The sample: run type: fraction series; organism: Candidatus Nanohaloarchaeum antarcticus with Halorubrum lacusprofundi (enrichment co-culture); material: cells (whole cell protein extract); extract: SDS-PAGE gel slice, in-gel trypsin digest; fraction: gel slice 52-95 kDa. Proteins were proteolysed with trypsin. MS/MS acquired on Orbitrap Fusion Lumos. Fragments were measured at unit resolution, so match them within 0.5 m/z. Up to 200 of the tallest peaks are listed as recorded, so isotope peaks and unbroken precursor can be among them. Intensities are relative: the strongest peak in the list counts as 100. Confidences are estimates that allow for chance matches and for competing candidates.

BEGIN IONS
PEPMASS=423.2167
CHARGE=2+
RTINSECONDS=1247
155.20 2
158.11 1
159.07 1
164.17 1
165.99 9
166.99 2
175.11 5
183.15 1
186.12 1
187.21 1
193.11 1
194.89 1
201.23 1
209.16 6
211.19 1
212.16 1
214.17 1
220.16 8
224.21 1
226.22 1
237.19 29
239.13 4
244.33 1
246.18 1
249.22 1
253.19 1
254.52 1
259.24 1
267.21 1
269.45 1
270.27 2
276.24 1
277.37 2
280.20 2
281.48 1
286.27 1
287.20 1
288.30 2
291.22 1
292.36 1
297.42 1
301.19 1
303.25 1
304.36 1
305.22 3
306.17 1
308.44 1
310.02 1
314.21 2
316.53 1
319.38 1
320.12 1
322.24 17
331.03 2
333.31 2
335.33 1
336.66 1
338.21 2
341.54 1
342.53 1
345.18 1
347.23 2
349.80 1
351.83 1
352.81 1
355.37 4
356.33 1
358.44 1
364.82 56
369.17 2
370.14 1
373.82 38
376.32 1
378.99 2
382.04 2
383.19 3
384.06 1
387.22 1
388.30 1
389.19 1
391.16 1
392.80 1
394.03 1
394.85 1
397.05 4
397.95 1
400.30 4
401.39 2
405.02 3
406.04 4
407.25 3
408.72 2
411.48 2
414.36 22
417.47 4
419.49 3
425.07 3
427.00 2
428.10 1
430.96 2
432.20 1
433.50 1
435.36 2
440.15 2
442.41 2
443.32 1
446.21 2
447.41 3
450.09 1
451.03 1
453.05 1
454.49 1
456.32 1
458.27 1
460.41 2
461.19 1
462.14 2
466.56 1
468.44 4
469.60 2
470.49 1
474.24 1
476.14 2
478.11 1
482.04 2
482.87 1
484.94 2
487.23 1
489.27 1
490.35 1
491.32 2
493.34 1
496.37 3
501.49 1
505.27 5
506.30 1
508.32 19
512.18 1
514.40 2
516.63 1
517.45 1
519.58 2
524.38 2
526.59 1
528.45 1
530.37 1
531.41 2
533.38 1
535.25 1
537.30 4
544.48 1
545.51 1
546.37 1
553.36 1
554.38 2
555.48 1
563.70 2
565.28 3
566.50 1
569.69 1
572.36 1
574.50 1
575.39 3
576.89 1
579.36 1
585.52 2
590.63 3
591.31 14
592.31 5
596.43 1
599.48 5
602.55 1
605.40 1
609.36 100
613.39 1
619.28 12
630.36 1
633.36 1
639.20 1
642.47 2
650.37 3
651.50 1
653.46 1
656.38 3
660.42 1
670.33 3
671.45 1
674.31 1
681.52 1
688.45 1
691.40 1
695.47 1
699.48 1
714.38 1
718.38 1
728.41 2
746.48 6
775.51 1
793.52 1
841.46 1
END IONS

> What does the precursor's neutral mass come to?
The value is 844.419 Da, the product of (m/z − 1.00728) and 2.

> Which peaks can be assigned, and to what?
609.36: y5, 364.82: y6-H2O++, 373.82: y6++, 237.19: b2, 414.36: p-H2O++, 508.32: y4, 322.24: y2, 591.31: y5-H2O, 220.16: b2-NH3, 209.16: a2, 746.48: y6, 175.11: y1, 728.41: y6-H2O, 491.32: y4-NH3, 338.21: b3

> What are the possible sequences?
VHTGEFR
Assignment confidence: good